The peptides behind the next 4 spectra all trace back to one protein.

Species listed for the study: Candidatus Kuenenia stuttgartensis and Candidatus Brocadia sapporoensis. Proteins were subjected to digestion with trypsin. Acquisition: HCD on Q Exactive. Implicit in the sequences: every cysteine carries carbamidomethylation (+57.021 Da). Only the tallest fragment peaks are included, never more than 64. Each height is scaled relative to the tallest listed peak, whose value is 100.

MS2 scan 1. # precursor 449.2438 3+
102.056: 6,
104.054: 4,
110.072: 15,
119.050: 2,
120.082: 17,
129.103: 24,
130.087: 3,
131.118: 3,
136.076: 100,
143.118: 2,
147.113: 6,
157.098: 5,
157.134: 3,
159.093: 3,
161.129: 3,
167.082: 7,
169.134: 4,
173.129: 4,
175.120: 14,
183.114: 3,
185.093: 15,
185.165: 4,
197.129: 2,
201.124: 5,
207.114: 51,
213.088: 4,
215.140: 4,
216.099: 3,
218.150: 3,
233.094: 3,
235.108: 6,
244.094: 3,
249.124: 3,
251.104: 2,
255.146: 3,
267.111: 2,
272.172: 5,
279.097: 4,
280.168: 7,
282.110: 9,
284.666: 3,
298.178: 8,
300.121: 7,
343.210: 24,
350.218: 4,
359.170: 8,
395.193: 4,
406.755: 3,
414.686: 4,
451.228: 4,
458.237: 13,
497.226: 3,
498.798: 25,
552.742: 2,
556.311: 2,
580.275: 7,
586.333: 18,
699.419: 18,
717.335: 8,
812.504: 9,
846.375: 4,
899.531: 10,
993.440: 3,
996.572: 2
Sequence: AYDPSLLKDAPR
Confidence in the match: confident, 99%
Fragment annotation: 136.076 Imm-Y, 207.114 a2, 498.798 y9 2+, 343.210 y3, 699.419 y6, 586.333 y5, 185.093 internal PS, 175.120 y1, 458.237 y4, 899.531 y8, 282.110 internal DPS-H2O, 812.504 y7, 298.178 internal PSL, 300.121 internal DPS, 167.082 internal PS-H2O, 280.168 internal PSL-H2O, 235.108 b2, 272.172 y2, 201.124 internal SL, 157.098 internal PS-CO, 173.129 internal SL-CO, 213.088 internal DP, 279.097 internal YD, 183.114 internal SL-H2O, 406.755 y7 2+, 255.146 y2-NH3, 284.666 y5-H2O 2+, 556.311 y10 2+, 251.104 internal YD-CO

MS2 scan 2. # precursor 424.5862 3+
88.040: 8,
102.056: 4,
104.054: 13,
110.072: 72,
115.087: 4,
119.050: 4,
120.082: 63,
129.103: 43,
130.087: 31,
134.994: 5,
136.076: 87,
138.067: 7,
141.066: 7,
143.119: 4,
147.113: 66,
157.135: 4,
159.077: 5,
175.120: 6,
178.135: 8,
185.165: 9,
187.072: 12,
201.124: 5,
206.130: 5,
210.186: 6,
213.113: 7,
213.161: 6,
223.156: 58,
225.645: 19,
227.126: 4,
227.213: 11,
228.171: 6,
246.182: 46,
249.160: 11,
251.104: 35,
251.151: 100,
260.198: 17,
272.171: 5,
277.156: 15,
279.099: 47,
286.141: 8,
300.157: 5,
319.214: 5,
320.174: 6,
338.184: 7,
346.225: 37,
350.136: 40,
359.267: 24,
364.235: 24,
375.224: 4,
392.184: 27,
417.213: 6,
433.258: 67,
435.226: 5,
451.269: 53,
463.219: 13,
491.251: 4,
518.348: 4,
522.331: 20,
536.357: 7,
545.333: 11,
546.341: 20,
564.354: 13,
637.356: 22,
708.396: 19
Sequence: HLLSLADYLVK
Confidence in the match: confident, 99%
Fragment annotation: 251.151 b2, 136.076 Imm-Y, 110.072 Imm-H, 433.258 b4-H2O, 147.113 y1, 223.156 a2, 451.269 b4, 279.099 internal DY, 246.182 y2, 129.103 y1-H2O, 350.136 internal ADY, 346.225 b3-H2O, 251.104 internal DY-CO, 130.087 y1-NH3, 392.184 internal DYL, 359.267 y3, 364.235 b3, 637.356 y5, 522.331 y4, 546.341 b5-H2O, 708.396 y6, 277.156 internal YL, 564.354 b5, 463.219 internal LADY, 187.072 internal AD, 249.160 internal YL-CO, 185.165 internal LV-CO, 88.040 Imm-D, 536.357 a5, 228.171 y2-H2O, 213.161 internal LV, 300.157 internal LAD, 201.124 internal LS, 159.077 internal AD-CO, 491.251 internal DYLV

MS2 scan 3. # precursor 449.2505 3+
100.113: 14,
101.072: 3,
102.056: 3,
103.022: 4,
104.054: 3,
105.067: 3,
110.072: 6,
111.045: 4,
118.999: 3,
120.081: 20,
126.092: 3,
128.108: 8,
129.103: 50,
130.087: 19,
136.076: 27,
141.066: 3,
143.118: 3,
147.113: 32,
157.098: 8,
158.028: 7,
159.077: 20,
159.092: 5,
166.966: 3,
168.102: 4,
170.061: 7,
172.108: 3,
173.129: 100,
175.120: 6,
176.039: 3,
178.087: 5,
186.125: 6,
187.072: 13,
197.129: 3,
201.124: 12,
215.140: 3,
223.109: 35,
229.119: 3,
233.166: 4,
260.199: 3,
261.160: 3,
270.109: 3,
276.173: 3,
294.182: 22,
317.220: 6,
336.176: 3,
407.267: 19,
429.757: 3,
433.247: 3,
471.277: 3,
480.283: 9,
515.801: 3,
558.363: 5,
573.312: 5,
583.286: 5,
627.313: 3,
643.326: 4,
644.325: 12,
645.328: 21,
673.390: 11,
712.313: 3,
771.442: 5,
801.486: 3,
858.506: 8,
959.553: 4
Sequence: SIDATGKDLQGLK
Confidence in the match: confident, 99%
Fragment annotation: 173.129 a2, 129.103 y1-H2O, 147.113 y1, 130.087 y1-NH3, 201.124 b2, 673.390 y6, 480.283 y9 2+, 858.506 y8, 317.220 y3, 558.363 y5, 573.312 y11 2+, 959.553 y9, 260.199 y2, 101.072 Imm-Q, 515.801 y10 2+, 429.757 y8 2+, 471.277 y9-H2O 2+, 801.486 y7

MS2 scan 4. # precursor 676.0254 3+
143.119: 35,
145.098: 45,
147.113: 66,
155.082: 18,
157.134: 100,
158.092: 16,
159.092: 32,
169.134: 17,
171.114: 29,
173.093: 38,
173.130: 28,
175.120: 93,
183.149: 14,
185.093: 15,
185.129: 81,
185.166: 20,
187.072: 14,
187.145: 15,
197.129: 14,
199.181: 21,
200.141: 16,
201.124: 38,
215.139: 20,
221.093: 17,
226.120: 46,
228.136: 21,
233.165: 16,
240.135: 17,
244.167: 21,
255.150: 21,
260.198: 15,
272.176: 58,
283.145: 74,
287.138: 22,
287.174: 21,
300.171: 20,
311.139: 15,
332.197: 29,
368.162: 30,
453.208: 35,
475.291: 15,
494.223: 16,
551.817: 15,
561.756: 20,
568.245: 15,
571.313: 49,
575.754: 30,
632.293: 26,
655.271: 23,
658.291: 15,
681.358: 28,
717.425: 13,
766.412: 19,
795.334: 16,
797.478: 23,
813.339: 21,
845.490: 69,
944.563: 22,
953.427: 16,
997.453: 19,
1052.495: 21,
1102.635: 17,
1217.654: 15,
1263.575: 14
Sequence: ALFYGLGSDGTVGANKNTIK
Confidence in the match: confident, 99%
Fragment annotation: 157.134 a2, 185.129 b2, 845.490 y8, 147.113 y1, 368.162 internal FYG, 332.197 b3, 681.358 y14 2+, 944.563 y9, 228.136 internal GLG, 766.412 y16 2+, 1102.635 y11, 1217.654 y12, 260.198 y2, 551.817 y11 2+, 475.291 y4, 717.425 y6

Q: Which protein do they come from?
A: Pyruvate:ferredoxin (Flavodoxin) oxidoreductase (nifJ, Q1Q552, Kuenenia stuttgartiensis).

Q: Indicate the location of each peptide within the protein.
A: ALFYGLGSDGTVGANKNTIK (427-446), AYDPSLLKDAPR (715-726), SIDATGKDLQGLK (730-742), HLLSLADYLVK (967-977).

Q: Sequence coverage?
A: The sequence coverage is 56 of 1192 residues, equal to 5%.